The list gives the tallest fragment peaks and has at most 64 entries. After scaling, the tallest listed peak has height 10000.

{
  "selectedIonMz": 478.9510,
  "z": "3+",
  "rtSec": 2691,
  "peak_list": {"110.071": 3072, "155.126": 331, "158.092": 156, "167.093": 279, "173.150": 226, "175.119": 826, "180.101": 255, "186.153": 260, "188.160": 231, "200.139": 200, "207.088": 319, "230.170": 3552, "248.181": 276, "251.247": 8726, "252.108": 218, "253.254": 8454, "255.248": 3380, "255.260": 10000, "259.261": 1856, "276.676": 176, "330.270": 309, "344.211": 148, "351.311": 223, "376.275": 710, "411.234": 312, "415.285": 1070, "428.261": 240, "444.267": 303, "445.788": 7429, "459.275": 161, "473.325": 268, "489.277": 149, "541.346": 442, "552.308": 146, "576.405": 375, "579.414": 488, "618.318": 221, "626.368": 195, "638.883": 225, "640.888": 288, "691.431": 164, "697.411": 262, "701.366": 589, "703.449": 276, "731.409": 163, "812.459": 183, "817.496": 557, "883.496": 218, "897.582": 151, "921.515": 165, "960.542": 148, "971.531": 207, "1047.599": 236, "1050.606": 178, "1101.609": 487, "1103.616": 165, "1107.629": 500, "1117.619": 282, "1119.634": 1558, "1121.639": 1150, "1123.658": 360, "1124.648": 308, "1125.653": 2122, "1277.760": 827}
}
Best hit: (+229.16)-KGHAVGDIPGVR
Estimated probability: 40%
Other contenders: K(+229.16)GHAVGDIPGVR [30%]; another sequence or form [30%]
Assignments (top candidate):
230.17,tag ion
110.07,imm. H
415.29,b2
175.12,y1
541.35,y5
411.23,y4-NH3
330.27,a1
428.26,y4
883.50,y9
812.46,y8
276.68,b3 2+
158.09,y1-NH3

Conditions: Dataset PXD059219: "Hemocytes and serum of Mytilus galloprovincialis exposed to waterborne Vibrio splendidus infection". Sample: Mytilus galloprovincialis. Hemolymph pools centrifuged into hemocytes and serum; urea/thiourea/CHAPS lysis, acetone precipitation, TCEP/IAA, trypsin digestion; TMT-10plex labelling (5 control, 5 infected), high-pH reversed-phase fractionation into 8 fractions; nanoLC-MS/MS on LTQ-Orbitrap Elite. The sample was digested using trypsin. The instrument was LTQ Orbitrap Elite.